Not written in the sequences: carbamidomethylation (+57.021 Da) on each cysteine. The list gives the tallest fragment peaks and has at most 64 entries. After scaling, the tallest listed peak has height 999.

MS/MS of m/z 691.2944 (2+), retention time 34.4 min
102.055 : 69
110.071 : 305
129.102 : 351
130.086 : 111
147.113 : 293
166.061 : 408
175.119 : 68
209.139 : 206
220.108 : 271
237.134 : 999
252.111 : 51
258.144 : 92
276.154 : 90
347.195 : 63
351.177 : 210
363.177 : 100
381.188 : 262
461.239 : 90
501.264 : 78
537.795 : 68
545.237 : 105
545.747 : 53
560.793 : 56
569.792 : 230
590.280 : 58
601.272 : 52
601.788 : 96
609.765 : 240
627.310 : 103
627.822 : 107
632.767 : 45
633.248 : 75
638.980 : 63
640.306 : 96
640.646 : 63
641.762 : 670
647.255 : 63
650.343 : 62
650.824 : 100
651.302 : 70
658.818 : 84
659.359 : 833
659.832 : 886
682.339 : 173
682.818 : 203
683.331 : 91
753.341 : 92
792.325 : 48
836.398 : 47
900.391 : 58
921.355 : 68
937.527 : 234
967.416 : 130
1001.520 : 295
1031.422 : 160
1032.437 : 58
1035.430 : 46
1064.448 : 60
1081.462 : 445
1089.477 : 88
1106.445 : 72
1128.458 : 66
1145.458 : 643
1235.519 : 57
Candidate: VHNMM(ox)YENAEK
Certainty: fair
Lower-ranked matches: VHNM(ox)MYENAEK (speculative)
Neutral mass: 1380.574 Da
Identified fragments (best match): 102.055 (imm(E)), 110.071 (imm(H)), 129.102 (y1-H2O), 130.086 (y1-NH3), 147.113 (y1), 209.139 (a2), 237.134 (b2), 258.144 (y2-H2O), 276.154 (y2), 347.195 (y3), 351.177 (b3), 461.239 (y4), 590.280 (y5), 609.765 (y10-CH4SO++), 632.767 (y10-H2O++), 633.248 (y10-NH3++), 641.762 (y10++), 753.341 (y6), 792.325 (b6), 900.391 (y7), 921.355 (b7), 967.416 (y8-CH4SO), 1031.422 (y8), 1081.462 (y9-CH4SO), 1106.445 (b9), 1145.458 (y9)

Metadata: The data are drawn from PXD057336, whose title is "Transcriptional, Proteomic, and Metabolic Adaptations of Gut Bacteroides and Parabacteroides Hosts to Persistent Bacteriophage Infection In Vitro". The protease used was trypsin. The spectra come from Orbitrap Exploris 480, and fragmentation was by HCD.